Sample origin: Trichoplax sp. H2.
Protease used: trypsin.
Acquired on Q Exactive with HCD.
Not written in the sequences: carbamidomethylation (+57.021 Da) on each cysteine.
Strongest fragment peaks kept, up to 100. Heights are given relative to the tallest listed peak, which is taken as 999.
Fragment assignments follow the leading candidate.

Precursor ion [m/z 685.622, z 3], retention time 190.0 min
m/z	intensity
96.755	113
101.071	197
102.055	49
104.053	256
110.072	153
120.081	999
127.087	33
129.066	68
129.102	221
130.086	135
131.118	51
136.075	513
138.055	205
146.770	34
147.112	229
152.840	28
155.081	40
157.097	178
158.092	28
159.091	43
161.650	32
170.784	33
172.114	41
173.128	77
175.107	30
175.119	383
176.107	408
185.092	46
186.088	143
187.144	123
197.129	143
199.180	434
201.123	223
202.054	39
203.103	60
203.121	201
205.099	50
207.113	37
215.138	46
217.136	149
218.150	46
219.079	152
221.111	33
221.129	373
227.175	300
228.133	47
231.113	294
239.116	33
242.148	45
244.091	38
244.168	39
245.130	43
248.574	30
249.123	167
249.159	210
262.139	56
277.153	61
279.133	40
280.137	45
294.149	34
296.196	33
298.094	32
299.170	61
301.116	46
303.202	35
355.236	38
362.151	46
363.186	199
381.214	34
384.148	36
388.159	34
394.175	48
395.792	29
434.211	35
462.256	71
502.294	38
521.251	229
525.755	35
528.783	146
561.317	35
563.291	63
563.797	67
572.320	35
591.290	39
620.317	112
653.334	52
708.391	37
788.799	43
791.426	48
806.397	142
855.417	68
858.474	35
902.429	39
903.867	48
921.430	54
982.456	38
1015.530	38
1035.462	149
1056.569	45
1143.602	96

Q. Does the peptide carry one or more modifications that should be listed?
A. No.

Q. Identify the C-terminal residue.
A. R, arginine.

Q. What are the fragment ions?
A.
imm. E	102.06
imm. M	104.05
imm. H	110.07
imm. F	120.08
y1-17	158.09
imm. W	159.09
y1	175.12
a2	221.13
b2-18	231.11
b2	249.12
b3-18	362.15
y3	434.21
y4	521.25
y5	620.32
y6	806.40
y14(2+)	903.87
y7	921.43
y8	1035.46

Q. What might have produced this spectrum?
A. FTMVEDCHNDWVSCVR (prob. 99%)